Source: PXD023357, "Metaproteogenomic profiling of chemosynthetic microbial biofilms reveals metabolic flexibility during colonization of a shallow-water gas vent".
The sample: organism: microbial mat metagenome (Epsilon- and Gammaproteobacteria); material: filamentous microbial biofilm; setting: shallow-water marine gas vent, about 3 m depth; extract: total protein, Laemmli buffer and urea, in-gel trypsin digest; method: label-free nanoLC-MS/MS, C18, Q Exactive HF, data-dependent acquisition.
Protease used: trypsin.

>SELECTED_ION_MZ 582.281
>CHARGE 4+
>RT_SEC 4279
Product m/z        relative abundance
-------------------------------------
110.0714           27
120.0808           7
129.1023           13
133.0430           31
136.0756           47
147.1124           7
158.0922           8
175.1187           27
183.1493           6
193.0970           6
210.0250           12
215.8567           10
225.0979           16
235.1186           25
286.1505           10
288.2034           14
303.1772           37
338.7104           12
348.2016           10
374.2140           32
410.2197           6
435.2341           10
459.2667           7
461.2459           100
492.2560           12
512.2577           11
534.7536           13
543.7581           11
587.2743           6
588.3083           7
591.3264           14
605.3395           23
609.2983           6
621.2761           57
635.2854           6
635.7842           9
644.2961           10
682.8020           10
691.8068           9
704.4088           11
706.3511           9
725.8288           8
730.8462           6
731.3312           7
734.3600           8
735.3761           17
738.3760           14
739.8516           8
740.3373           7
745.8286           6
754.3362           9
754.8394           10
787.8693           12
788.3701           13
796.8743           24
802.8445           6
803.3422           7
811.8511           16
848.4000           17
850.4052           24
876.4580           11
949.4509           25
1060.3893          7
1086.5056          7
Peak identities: no assignments
Rank 1: none found
Neutral mass: 2325.095 Da